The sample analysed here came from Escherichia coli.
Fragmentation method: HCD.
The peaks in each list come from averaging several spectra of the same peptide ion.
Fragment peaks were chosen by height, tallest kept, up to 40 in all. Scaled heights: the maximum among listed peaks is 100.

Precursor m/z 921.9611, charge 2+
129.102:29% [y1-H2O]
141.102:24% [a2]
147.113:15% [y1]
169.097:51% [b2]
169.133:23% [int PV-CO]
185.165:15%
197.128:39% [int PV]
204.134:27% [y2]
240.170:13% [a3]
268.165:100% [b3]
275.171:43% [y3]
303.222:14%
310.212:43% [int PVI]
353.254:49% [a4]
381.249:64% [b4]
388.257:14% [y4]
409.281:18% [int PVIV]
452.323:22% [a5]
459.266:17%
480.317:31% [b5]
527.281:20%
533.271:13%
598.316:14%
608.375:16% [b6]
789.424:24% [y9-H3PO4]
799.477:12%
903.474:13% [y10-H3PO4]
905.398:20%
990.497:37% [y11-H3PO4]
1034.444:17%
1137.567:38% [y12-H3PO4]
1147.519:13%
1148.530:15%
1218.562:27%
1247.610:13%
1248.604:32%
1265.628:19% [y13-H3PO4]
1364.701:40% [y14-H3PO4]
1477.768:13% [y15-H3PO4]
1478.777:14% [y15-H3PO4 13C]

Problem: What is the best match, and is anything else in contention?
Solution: APVIVQFSNGGAS[Phospho]FIAGK
Posterior probability: 98%
Other possibilities: none found

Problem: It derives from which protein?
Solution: Fructose-bisphosphate aldolase class 2 (fbaA, P0AB71), residues 55 to 72.

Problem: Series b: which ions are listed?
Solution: b2, b3, b4, b5 and b6.